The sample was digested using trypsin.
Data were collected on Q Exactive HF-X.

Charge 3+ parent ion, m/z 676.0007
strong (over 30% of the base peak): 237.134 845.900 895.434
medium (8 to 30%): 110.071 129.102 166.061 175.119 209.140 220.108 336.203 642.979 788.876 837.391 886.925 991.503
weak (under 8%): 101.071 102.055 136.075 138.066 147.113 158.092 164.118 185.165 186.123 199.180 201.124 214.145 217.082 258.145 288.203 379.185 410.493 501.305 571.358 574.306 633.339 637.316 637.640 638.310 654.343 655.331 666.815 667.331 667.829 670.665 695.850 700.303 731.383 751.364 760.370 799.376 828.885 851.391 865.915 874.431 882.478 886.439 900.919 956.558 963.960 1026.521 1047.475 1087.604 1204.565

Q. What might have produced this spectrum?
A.
- VHVNGENERPYC(+57.02)PVSIR (99%)

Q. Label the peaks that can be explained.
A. imm(E) at 102.055 | imm(H) at 110.071 | imm(Y) at 136.075 | y1-NH3 at 158.092 | y1 at 175.119 | internal-SI at 201.124 | a2 at 209.140 | b2 at 237.134 | y2 at 288.203 | b3 at 336.203 | y5 at 571.358 | y9^2+ at 574.306 | y16^3+ at 642.979 | y11^2+ at 695.850 | y6 at 731.383 | y12-H2O^2+ at 751.364 | y12^2+ at 760.370 | y13^2+ at 788.876 | y14-NH3^2+ at 837.391 | y14^2+ at 845.900 | y15-H2O^2+ at 886.439 | y15-NH3^2+ at 886.925 | y15^2+ at 895.434 | y16^2+ at 963.960 | y8 at 991.503